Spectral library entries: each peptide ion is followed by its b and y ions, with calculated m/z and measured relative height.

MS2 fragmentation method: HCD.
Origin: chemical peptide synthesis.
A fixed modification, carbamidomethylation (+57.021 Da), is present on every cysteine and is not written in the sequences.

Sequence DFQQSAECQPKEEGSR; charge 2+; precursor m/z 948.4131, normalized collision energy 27
175.119 = 228 = y_1+;
263.103 = 243 = b_2+;
319.172 = 261 = y_3+;
391.161 = 232 = b_3+;
448.215 = 248 = y_4+;
519.220 = 267 = b_4+;
577.258 = 207 = y_5+;
606.252 = 173 = b_5+;
677.289 = 227 = b_6+;
689.307 = 218 = y_12++;
753.336 = 374 = y_13++;
802.405 = 999 = y_7+;
817.365 = 420 = y_14++;
890.900 = 501 = y_15++;
1090.495 = 433 = y_9+;
1219.537 = 318 = y_10+;
1377.606 = 346 = y_12+

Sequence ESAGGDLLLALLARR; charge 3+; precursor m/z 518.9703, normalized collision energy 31
175.119 = 23 = y_1+;
217.082 = 24 = b_2+;
258.174 = 2 = y_4++;
314.716 = 5 = y_5++;
350.235 = 18 = y_6++;
402.257 = 7 = y_3+;
406.777 = 50 = y_7++;
463.319 = 93 = y_8++;
515.341 = 5 = y_4+;
519.861 = 181 = y_9++;
577.374 = 141 = y_10++;
605.885 = 386 = y_11++;
628.425 = 5 = y_5+;
634.396 = 999 = y_12++;
669.914 = 383 = y_13++;
699.462 = 7 = y_6+;
713.430 = 89 = y_14++;
812.547 = 5 = y_7+

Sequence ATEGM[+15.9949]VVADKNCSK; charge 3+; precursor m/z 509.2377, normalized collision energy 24
147.113 = 4 = y_1+;
173.092 = 197 = b_2+;
234.145 = 4 = y_2+;
254.613 = 1 = y_4++;
302.135 = 4 = b_3+;
318.660 = 9 = y_5++;
359.156 = 2 = b_4+;
376.174 = 5 = y_6++;
394.175 = 4 = y_3+;
411.692 = 31 = y_7++;
461.227 = 30 = y_8++;
506.192 = 3 = b_5+;
508.218 = 12 = y_4+;
509.747 = 1 = b_10++;
510.761 = 29 = y_9++;
584.278 = 27 = y_10++;
605.260 = 4 = b_6+;
612.789 = 419 = y_11++;
636.313 = 33 = y_5+;
677.310 = 999 = y_12++;
690.300 = 2 = b_13++;
704.328 = 3 = b_7+;
727.834 = 168 = y_13++;
751.340 = 14 = y_6+;
822.377 = 43 = y_7+;
890.392 = 1 = b_9+;
921.446 = 22 = y_8+;
1020.514 = 10 = y_9+

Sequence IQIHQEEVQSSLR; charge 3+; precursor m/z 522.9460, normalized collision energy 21
175.119 = 104 = y_1+;
242.150 = 363 = b_2+;
288.203 = 75 = y_2+;
295.666 = 187 = y_5++;
345.201 = 107 = y_6++;
355.234 = 26 = b_3+;
375.201 = 66 = b_6++;
375.235 = 199 = y_3+;
409.722 = 31 = y_7++;
439.722 = 488 = b_7++;
462.267 = 999 = y_4+;
489.256 = 348 = b_8++;
538.273 = 48 = y_9++;
553.285 = 394 = b_9++;
590.326 = 771 = y_5+;
596.801 = 128 = b_10++;
606.802 = 106 = y_10++;
663.344 = 866 = y_11++;
689.394 = 206 = y_6+;
727.373 = 391 = y_12++;
818.437 = 210 = y_7+;
878.437 = 370 = b_7+;
947.479 = 59 = y_8+;
977.505 = 250 = b_8+;
1075.538 = 30 = y_9+

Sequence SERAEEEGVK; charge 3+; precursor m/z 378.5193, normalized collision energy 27
147.113 = 690 = y_1+;
187.095 = 131 = b_3++;
217.082 = 156 = b_2+;
246.181 = 115 = y_2+;
287.135 = 113 = b_5++;
303.203 = 559 = y_3+;
351.656 = 35 = b_6++;
373.183 = 235 = b_3+;
432.245 = 431 = y_4+;
444.220 = 245 = b_4+;
459.238 = 797 = y_8++;
523.759 = 999 = y_9++;
561.288 = 470 = y_5+;
573.263 = 516 = b_5+;
690.330 = 34 = y_6+;
702.305 = 279 = b_6+;
761.368 = 29 = y_7+;
831.348 = 27 = b_7+;
888.369 = 120 = b_8+

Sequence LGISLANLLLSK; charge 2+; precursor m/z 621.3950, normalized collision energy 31
147.113 = 47 = y_1+;
171.113 = 138 = b_2+;
234.145 = 163 = y_2+;
284.197 = 129 = b_3+;
347.229 = 193 = y_3+;
371.229 = 173 = b_4+;
436.284 = 23 = y_8++;
460.313 = 114 = y_4+;
484.313 = 31 = b_5+;
536.342 = 54 = y_10++;
573.397 = 53 = y_5+;
687.440 = 211 = y_6+;
758.477 = 622 = y_7+;
782.477 = 24 = b_8+;
871.561 = 344 = y_8+;
958.593 = 999 = y_9+;
1071.677 = 97 = y_10+;
1128.699 = 191 = y_11+

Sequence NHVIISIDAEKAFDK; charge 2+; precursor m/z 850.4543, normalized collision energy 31
147.113 = 76 = y_1+;
252.109 = 999 = b_2+;
351.178 = 816 = b_3+;
464.262 = 381 = b_4+;
480.245 = 59 = y_4+;
577.346 = 59 = b_5+;
608.340 = 46 = y_5+;
646.354 = 50 = b_12++;
793.433 = 40 = y_14++;
923.447 = 55 = y_8+;
1123.563 = 263 = y_10+;
1236.647 = 241 = y_11+;
1349.731 = 411 = y_12+;
1448.800 = 64 = y_13+

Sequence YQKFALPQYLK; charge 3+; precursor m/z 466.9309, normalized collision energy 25
147.113 = 45 = y_1+;
260.197 = 16 = y_2+;
284.150 = 3 = b_4++;
292.129 = 93 = b_2+;
319.668 = 39 = b_5++;
324.689 = 685 = y_5++;
376.211 = 104 = b_6++;
381.231 = 27 = y_6++;
420.224 = 12 = b_3+;
423.260 = 84 = y_3+;
424.737 = 5 = b_7++;
488.766 = 8 = b_8++;
490.284 = 1 = y_8++;
551.319 = 68 = y_4+;
554.332 = 74 = y_9++;
567.293 = 23 = b_4+;
570.298 = 7 = b_9++;
618.361 = 22 = y_10++;
638.330 = 262 = b_5+;
648.372 = 999 = y_5+;
751.414 = 99 = b_6+;
761.456 = 28 = y_6+;
832.493 = 16 = y_7+;
848.466 = 4 = b_7+;
976.525 = 4 = b_8+;
979.561 = 15 = y_8+;
1139.588 = 3 = b_9+

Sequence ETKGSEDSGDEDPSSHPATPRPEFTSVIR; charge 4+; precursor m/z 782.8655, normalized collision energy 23
175.119 = 30 = y_1+;
231.098 = 12 = b_2+;
359.193 = 17 = b_3+;
416.214 = 14 = b_4+;
490.940 = 13 = y_13+++;
503.246 = 14 = b_5+;
536.627 = 29 = y_14+++;
565.637 = 21 = y_15+++;
594.648 = 11 = y_16+++;
601.338 = 13 = y_10++;
625.736 = 18 = b_12++;
626.999 = 999 = y_17+++;
632.289 = 23 = b_6+;
651.862 = 13 = y_11++;
665.341 = 66 = y_18+++;
687.380 = 24 = y_12++;
708.355 = 44 = y_19+++;
735.907 = 561 = y_13++;
746.698 = 14 = y_20+++;
747.316 = 32 = b_7+;
765.705 = 50 = y_21+++;
794.716 = 84 = y_22+++;
804.436 = 47 = y_14++;
829.824 = 56 = b_16++;
833.058 = 49 = y_23+++;
847.952 = 43 = y_15++;
876.072 = 38 = y_24+++;
891.468 = 39 = y_16++;
905.083 = 31 = y_25+++;
924.090 = 139 = y_26+++;
939.995 = 166 = y_17++;
947.753 = 8 = b_27+++;
948.515 = 12 = y_8+;
966.788 = 17 = y_27+++;
997.508 = 38 = y_18++;
1006.396 = 28 = b_10+;
1062.029 = 11 = y_19++;
1135.439 = 21 = b_11+;
1249.083 = 7 = y_23++;
1250.465 = 181 = b_12+;
1434.550 = 8 = b_14+;
1521.582 = 7 = b_15+

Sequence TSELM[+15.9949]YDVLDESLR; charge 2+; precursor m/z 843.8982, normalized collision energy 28
175.119 = 76 = y_1+;
189.087 = 126 = b_2+;
288.203 = 40 = y_2+;
318.130 = 365 = b_3+;
375.235 = 146 = y_3+;
431.214 = 192 = b_4+;
504.278 = 270 = y_4+;
555.277 = 2 = y_9++;
578.249 = 113 = b_5+;
619.305 = 363 = y_5+;
628.795 = 71 = y_10++;
685.337 = 91 = y_11++;
732.389 = 529 = y_6+;
741.312 = 32 = b_6+;
749.858 = 17 = y_12++;
793.374 = 16 = y_13++;
831.457 = 362 = y_7+;
856.339 = 54 = b_7+;
946.484 = 621 = y_8+;
955.408 = 31 = b_8+;
1068.492 = 9 = b_9+;
1109.547 = 999 = y_9+;
1183.519 = 5 = b_10+;
1256.583 = 456 = y_10+;
1312.561 = 2 = b_11+;
1369.667 = 138 = y_11+;
1498.709 = 31 = y_12+;
1585.741 = 2 = y_13+

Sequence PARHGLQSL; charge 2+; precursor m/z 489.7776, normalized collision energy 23
132.102 = 36 = y_1+;
169.097 = 26 = b_2+;
219.134 = 154 = y_2+;
260.143 = 6 = b_5++;
316.685 = 53 = b_6++;
325.198 = 98 = b_3+;
347.193 = 83 = y_3+;
380.714 = 999 = b_7++;
405.733 = 13 = y_7++;
424.230 = 632 = b_8++;
441.251 = 33 = y_8++;
460.277 = 13 = y_4+;
462.257 = 90 = b_4+;
517.298 = 16 = y_5+;
519.279 = 45 = b_5+;
632.363 = 247 = b_6+;
654.357 = 66 = y_6+;
760.421 = 197 = b_7+;
810.458 = 58 = y_7+;
847.453 = 14 = b_8+;
881.495 = 42 = y_8+

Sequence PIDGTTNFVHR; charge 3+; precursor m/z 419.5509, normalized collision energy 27
156.593 = 82 = y_2++;
175.119 = 347 = y_1+;
206.127 = 102 = y_3++;
211.144 = 223 = b_2+;
279.661 = 172 = y_4++;
312.178 = 999 = y_2+;
326.171 = 180 = b_3+;
336.682 = 115 = y_5++;
383.193 = 73 = b_4+;
387.206 = 128 = y_6++;
411.246 = 959 = y_3+;
437.730 = 72 = y_7++;
466.241 = 396 = y_8++;
484.240 = 165 = b_5+;
523.754 = 596 = y_9++;
541.767 = 7 = b_10++;
558.315 = 612 = y_4+;
580.296 = 205 = y_10++;
585.288 = 85 = b_6+;
672.358 = 340 = y_5+;
699.331 = 212 = b_7+;
773.405 = 156 = y_6+;
846.399 = 54 = b_8+;
874.453 = 29 = y_7+;
931.474 = 58 = y_8+;
1046.501 = 56 = y_9+

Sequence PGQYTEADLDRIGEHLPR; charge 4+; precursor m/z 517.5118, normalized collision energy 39
155.081 = 359 = b_2+;
175.119 = 999 = y_1+;
261.661 = 104 = y_4++;
272.172 = 413 = y_2+;
283.140 = 482 = b_3+;
385.256 = 182 = y_3+;
446.203 = 122 = b_4+;
489.286 = 392 = y_8++;
522.315 = 280 = y_4+;
546.799 = 184 = y_9++;
603.341 = 548 = y_10++;
660.855 = 365 = y_11++;
696.373 = 486 = y_12++;
708.379 = 158 = y_6+;
760.894 = 264 = y_13++;
811.418 = 257 = y_14++;
821.463 = 143 = y_7+;
892.950 = 131 = y_15++